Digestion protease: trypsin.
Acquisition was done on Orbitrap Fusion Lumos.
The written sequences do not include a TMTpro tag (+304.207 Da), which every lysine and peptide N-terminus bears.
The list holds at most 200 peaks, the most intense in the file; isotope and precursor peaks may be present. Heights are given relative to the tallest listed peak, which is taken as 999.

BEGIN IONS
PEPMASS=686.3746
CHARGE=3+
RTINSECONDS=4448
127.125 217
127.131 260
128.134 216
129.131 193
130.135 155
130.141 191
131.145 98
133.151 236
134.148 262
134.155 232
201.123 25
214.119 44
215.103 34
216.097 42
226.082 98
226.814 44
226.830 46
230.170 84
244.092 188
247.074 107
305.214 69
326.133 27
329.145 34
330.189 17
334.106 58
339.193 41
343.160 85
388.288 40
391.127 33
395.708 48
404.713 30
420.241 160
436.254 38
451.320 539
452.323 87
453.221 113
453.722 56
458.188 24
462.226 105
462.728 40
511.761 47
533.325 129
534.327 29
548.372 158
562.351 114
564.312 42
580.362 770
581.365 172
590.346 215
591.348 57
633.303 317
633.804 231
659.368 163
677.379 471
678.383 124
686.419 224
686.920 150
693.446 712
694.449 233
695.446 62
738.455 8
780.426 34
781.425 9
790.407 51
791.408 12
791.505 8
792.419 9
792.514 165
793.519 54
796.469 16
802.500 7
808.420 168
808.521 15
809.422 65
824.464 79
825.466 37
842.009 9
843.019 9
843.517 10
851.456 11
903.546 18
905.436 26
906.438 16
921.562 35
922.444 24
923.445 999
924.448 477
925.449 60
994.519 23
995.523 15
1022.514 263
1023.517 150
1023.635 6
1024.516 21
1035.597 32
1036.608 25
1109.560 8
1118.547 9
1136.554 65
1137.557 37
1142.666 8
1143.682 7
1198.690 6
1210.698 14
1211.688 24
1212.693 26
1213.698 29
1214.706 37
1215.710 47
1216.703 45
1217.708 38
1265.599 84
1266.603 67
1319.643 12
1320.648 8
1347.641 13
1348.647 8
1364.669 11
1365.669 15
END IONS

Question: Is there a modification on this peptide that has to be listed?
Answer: Nope.

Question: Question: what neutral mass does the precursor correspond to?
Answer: 2056.102 Da, obtained as 3 × (m/z − 1.00728).

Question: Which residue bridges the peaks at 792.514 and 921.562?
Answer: The spacing of 129.048 matches glutamate (E), whose residue mass is 129.043.

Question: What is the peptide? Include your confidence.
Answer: DLGSMDVNEVIEK
Match confidence: 99%

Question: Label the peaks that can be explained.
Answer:
ion	m/z
tag reporter	127.125
tag reporter	127.131
tag reporter	128.134
tag reporter	129.131
tag reporter	130.135
tag reporter	130.141
tag reporter	131.145
tag reporter	133.151
tag reporter	134.148
tag reporter	134.155
int VN	214.119
int DV	215.103
int NE-CO	216.097
int NE-H2O	226.082
int NE	244.092
int MD	247.074
tag ion	305.214
int DVN	329.145
int SMD	334.106
int VNE	343.160
int GSMD	391.127
b1	420.241
y1	451.320
y1 isotope	452.323
int DVNE	458.188
b2	533.325
b2 isotope	534.327
a3	562.351
y2	580.362
y2 isotope	581.365
b3	590.346
b3 isotope	591.348
b4-H2O	659.368
b4	677.379
b4 isotope	678.383
y3	693.446
y3 isotope	694.449
a5	780.426
a5 isotope	781.425
b5-H2O	790.407
b5-H2O isotope	791.408
y4	792.514
y4 isotope	793.519
b5	808.420
b5 isotope	809.422
y5-H2O	903.546
b6-H2O	905.436
b6-H2O isotope	906.438
y5	921.562
b6	923.445
b6 isotope	924.448
b6 2nd isotope	925.449
a7	994.519
a7 isotope	995.523
b7	1022.514
b7 isotope	1023.517
b7 2nd isotope	1024.516
y6	1035.597
y6 isotope	1036.608
b8-H2O	1118.547
b8	1136.554
b8 isotope	1137.557
b9	1265.599
b9 isotope	1266.603
b10-NH3	1347.641
b10-NH3 isotope	1348.647
b10	1364.669
b10 isotope	1365.669

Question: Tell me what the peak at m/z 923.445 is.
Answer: The identity of the m/z 923.445 peak is b6: the first 6 residues (DLGSMD), charge 1+.

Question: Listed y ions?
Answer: y1, y2, y3, y4, y5 and y6.

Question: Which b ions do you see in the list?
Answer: b1, b2, b3, b4, b5, b6, b7, b8, b9 and b10.

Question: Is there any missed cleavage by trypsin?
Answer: Missed cleavages: none.